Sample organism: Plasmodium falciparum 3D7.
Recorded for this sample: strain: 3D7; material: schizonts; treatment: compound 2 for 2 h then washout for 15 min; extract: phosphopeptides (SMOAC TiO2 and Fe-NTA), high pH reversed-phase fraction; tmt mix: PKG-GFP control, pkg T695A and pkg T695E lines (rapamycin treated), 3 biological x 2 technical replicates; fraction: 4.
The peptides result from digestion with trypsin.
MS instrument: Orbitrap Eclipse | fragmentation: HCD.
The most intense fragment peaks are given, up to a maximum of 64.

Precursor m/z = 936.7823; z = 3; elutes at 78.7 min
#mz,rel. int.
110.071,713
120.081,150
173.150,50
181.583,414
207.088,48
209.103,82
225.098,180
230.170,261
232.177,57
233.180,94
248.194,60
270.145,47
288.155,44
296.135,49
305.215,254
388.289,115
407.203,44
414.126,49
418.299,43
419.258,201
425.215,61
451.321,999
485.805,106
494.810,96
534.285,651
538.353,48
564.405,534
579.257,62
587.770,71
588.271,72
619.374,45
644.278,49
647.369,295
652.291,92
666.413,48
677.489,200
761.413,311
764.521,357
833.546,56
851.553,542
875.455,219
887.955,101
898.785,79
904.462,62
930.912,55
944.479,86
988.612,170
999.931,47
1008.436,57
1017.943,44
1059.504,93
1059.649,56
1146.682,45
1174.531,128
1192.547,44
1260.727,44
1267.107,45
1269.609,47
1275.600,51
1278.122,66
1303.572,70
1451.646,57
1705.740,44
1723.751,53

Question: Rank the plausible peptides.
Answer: (+304.21)-NDLNNS(+79.97)DDEFNSAHSSLIK(+304.21)
Match probability: 99%

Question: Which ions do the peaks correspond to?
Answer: immonium H 110.07; immonium F 120.08; HS-H2O internal 207.09; AH internal 209.10; HS internal 225.10; SSL-H2O internal 270.15; SSL internal 288.16; SAH internal 296.14; tag ion 305.22; b(1) 419.26; HSSL internal 425.22; y(1) 451.32; y(6)-H2O 2+ 485.81; y(6) 2+ 494.81; b(2) 534.29; y(2) 564.41; a(3) 619.37; b(3) 647.37; y(3) 677.49; b(4) 761.41; y(4) 764.52; y(5)-H2O 833.55; y(5) 851.55; b(5) 875.46; b(6)-H3PO4 944.48; y(6) 988.61; b(7)-H3PO4 1059.50; y(7) 1059.65; y(8) 1146.68; b(8)-H3PO4 1174.53; y(9) 1260.73; b(9)-H3PO4 1303.57

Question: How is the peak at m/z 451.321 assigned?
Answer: Peak m/z 451.321 -> y(1): the last residue (K), charge 1+.

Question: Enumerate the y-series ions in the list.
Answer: y1, y2, y3, y4, y5, y6, y7, y8 and y9.

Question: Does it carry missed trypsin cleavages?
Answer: No site was missed.

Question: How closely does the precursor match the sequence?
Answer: Using the theoretical m/z of 936.7826, one obtains an error of -0.3 ppm.